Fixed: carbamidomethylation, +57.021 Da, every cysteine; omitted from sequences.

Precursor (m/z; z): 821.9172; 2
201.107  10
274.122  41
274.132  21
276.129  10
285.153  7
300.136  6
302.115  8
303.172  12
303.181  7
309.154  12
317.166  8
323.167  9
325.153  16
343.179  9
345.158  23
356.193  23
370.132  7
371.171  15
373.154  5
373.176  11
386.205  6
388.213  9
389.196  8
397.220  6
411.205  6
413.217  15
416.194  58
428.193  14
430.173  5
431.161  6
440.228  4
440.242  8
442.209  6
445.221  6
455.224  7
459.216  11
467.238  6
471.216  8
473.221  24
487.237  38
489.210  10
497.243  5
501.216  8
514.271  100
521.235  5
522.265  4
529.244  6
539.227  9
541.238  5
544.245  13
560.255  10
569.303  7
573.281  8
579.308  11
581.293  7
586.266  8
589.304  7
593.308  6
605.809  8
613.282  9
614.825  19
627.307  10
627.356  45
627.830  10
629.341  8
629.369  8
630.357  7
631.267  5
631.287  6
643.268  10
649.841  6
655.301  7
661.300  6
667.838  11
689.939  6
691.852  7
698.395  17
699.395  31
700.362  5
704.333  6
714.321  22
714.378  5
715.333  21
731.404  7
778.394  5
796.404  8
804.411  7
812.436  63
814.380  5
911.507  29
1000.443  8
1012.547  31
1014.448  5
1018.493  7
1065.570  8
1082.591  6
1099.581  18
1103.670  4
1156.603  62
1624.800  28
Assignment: AMAAAAGSTVNALGT(-h2o)AQR (0.85)
Mods: dehydration on T15
Elemental formula: C67H115N23O23S
Calculated monoisotopic mass: 1641.8257 Da
Matched intensity: 49%
Bonds covered: 12 of 17
Order not shown by the fragments: A1-A3, G14-A16, Q17-R18
Peaks accounted for: 514.271 y5, 812.436 y8, 1156.603 y12, 416.194 b5, 627.356 y6, 274.122 b3, 487.237 b6, 1012.547 y10, 911.507 y9, 345.158 b4, 356.193 internal NALG, 714.321 b9-H2O, 1099.581 y11, 698.395 y7, 544.245 b7, 613.282 b8-H2O, 605.809 y13-NH3^2, 317.166 a4, 285.153 internal VNA, 303.181 y2, 386.205 internal TVNA, 649.841 y14^2, 631.287 b8, 497.243 y5-NH3, 440.228 y4-NH3

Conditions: The sample under study is from Akkermansia muciniphila ATCC BAA-835. Sample details: strain: ATCC BAA-835; treatment: monoculture; medium: BHI base medium; material: cell pellet; time: 24 h. Digestion: trypsin. Data were collected on timsTOF Pro.